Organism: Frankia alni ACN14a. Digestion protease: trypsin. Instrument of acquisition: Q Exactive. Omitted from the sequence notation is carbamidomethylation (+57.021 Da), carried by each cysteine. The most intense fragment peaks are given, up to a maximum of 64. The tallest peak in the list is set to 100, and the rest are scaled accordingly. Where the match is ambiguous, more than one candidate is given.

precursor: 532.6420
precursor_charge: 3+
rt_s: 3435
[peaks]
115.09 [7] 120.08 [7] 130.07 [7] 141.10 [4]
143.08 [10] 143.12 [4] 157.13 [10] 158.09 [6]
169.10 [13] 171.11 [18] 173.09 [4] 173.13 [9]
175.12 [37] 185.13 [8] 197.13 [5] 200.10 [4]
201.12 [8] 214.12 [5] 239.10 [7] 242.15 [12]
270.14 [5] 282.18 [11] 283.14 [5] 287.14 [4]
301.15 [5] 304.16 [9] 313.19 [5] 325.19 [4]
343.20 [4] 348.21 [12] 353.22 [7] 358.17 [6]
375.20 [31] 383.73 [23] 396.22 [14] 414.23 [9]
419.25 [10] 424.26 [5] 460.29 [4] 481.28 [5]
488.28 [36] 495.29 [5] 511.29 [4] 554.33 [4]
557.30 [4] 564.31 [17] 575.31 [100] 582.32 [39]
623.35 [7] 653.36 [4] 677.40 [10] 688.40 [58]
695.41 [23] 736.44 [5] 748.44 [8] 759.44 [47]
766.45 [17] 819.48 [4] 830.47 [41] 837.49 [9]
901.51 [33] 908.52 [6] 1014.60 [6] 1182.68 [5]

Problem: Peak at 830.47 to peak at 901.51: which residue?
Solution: That is a gap of 71.04, so it matches alanine (A) (residue mass 71.04).

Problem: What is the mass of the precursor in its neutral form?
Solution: It is 1594.904 Da, since (m/z − 1.00728) × 3 gives that value.

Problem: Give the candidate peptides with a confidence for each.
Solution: LGAATPAIAAALSLAER
Confidence in the match: 99%

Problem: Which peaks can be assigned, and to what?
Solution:
175.12: y(1)
304.16: y(2)
375.20: y(3)
488.28: y(4)
575.31: y(5)
688.40: y(6)
759.44: y(7)
830.47: y(8)
901.51: y(9)
1014.60: y(10)
1182.68: y(12)
171.11: b(2)
242.15: b(3)
313.19: b(4)
414.23: b(5)
511.29: b(6)
582.32: b(7)
695.41: b(8)
766.45: b(9)
908.52: b(11)
158.09: y(1)-NH3
287.14: y(2)-NH3
358.17: y(3)-NH3
557.30: y(5)-H2O
396.22: b(5)-H2O
564.31: b(7)-H2O
677.40: b(8)-H2O
748.44: b(9)-H2O
819.48: b(10)-H2O
143.12: a(2)
554.33: a(7)
115.09: internal AA-CO
141.10: internal PA-CO
143.08: internal AA
157.13: internal AI-CO
169.10: internal PA
173.09: internal AT
173.13: internal LS-CO
185.13: internal AI
200.10: internal GAA
201.12: internal LS
214.12: internal AAA
270.14: internal ATP
282.18: internal PAI
301.15: internal GAAT
343.20: internal AALS
353.22: internal PAIA
424.26: internal PAIAA
495.29: internal PAIAAA

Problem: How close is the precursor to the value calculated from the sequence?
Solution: Compared with the calculated m/z (532.6420), the error amounts to -0.1 ppm.

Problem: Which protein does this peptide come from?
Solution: Uncharacterized protein (FRAAL2711, Q0RM95), residues 126 to 142.

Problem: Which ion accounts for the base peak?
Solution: That's y(5) at m/z 575.31, in other words the last 5 residues (SLAER), charge 1+.